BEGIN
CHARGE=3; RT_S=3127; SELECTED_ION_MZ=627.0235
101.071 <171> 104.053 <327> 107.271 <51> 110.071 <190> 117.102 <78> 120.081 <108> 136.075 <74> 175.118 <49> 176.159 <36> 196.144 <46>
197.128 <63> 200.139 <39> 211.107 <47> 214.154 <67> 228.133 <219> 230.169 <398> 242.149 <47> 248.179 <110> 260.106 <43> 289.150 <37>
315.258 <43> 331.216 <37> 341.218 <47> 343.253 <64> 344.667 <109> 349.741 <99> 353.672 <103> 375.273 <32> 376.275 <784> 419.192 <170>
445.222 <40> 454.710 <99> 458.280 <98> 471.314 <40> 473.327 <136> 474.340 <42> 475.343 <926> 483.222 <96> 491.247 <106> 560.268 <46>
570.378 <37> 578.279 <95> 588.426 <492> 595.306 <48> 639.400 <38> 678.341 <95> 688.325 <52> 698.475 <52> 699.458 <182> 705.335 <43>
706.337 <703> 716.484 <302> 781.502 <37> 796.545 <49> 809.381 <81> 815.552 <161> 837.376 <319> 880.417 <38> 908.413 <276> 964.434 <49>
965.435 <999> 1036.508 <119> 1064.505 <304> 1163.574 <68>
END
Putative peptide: [+229.1629]-TC[+57.0215]SQMAGVVQLVK[+229.1629]
Assignment confidence: 0.99
Next best: none found
PTMs: a TMT 6/10/11-plex tag on the N-terminus, carbamidomethylation on C2 and a TMT 6/10/11-plex tag on K13
Molecular formula: C75[13C]8H145N19[15N]2O23S2
Monoisotopic mass: 1878.0473 Da
Precursor mass error: +0.7 ppm
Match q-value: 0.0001
Source protein: Mitochondrial potassium channel (CCDC51, Q96ER9)
Labelled peaks: 101.071 is Q immonium, 104.053 is M immonium, 200.139 is VQ-CO internal, 214.154 is QL-CO internal, 228.133 is VQ internal, 230.169 is cleaved tag, 242.149 is QL internal, 260.106 is QM internal, 331.216 is b(1), 341.218 is VQL internal, 376.275 is y(1), 475.343 is y(2), 491.247 is b(2), 560.268 is b(3)-H2O, 578.279 is b(3), 588.426 is y(3), 678.341 is a(4), 688.325 is b(4)-H2O, 698.475 is y(4)-H2O, 699.458 is y(4)-NH3, 706.337 is b(4), 716.484 is y(4), 809.381 is a(5), 815.552 is y(5), 837.376 is b(5), 880.417 is a(6), 908.413 is b(6), 965.435 is b(7), 1036.508 is a(8), 1064.505 is b(8), 1163.574 is b(9)

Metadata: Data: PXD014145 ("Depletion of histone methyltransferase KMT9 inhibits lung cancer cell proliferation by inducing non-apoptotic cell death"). In terms of species, the sample is from Homo sapiens. Cells lysed in RapiGest/HEPES, reduced (DTT), alkylated (iodoacetamide), two-step trypsin digestion, iST desalting, TMT-10plex labelling, high-pH reversed-phase fractionation; nanoLC C18 on Q Exactive Plus, DDA top-10. Recorded for this sample: strain: A549; material: cells; time: 3 days after transfection; medium: DMEM with 10% fetal calf serum; mixed conditions: siControl and siKMT9alpha knock-down, 4 replicates each. For digestion, trypsin was used. Fragmentation technique: HCD.